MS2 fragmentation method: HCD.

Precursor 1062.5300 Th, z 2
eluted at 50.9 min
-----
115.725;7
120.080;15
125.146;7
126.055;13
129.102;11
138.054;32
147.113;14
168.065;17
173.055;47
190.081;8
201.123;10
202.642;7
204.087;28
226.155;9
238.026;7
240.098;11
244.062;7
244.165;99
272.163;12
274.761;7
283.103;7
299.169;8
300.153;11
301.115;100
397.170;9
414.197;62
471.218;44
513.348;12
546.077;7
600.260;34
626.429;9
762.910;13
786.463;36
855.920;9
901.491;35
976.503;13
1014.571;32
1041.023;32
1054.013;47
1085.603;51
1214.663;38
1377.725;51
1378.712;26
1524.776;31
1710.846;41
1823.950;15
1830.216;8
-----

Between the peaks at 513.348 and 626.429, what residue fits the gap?
The step is 113.081; leucine or isoleucine (L/I) has residue mass 113.084 and matches it.

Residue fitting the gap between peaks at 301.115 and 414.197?
It works out to 113.082, which fits leucine or isoleucine (L/I) (residue mass 113.084).

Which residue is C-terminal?
K (lysine).

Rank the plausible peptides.
1. (carb)-EQLGEFYEALDC(cam)LRIPK [0.99]

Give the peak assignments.
301.115 [b2] | 244.165 [y2] | 414.197 [b3] | 1377.725 [y11] | 1085.603 [y9] | 1054.013 [prec-NH3 2+] | 173.055 [b1] | 471.218 [b4] | 1710.846 [y14] | 1214.663 [y10] | 786.463 [y6] | 901.491 [y7] | 600.260 [b5] | 1014.571 [y8] | 1524.776 [y12] | 120.080 [Imm-F] | 1823.950 [y15] | 147.113 [y1] | 976.503 [y16 2+] | 513.348 [y4] | 129.102 [y1-H2O] | 300.153 [int. LGE] | 855.920 [y14 2+] | 226.155 [y2-H2O] | 626.429 [y5] | 397.170 [b3-NH3] | 299.169 [int. QLG] | 283.103 [b2-H2O]